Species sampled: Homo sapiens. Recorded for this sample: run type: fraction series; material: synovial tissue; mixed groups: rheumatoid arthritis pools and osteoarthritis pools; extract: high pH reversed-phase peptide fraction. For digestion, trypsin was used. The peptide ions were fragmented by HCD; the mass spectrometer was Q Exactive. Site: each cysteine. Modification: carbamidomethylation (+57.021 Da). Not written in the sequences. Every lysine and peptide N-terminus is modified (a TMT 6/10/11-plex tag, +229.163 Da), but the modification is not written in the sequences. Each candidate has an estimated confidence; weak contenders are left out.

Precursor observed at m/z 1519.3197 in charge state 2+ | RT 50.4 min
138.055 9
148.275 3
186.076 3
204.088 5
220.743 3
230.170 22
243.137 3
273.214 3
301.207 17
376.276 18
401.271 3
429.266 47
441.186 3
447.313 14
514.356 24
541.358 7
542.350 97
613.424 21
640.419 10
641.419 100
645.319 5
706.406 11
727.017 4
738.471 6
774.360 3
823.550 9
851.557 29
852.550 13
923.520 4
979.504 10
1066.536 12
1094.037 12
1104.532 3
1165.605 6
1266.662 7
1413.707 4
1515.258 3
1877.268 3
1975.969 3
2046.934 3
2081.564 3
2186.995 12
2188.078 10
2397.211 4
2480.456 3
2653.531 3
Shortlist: {"AQLVPLPPSTYVEFTVSGTDCVAK": 0.99}
Mods: only the fixed ones; Elemental formula: C132[13C]8H223N29[15N]2O41S; Theoretical neutral mass: 3036.6248 Da; Cleavages seen: 14 of 23; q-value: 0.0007; Source protein: Alpha-2-HS-glycoprotein (AHSG, P02765); Protein's organism: Homo sapiens; Observed mass: 3036.625 Da; Stretches of unproven order: P7-E13, G18-D20, C21-V22
Fragment annotation: 230.170 = intact tag, 273.214 = a1, 301.207 = b1, 376.276 = y1, 401.271 = a2, 429.266 = b2, 447.313 = y2, 514.356 = a3, 542.350 = b3, 613.424 = a4, 641.419 = b4, 706.406 = y4, 738.471 = b5, 851.557 = b6, 979.504 = y7, 1066.536 = y8, 1094.037 = y18++, 1165.605 = y9, 1266.662 = y10, 1413.707 = y11, 1975.969 = y16-NH3, 2397.211 = y20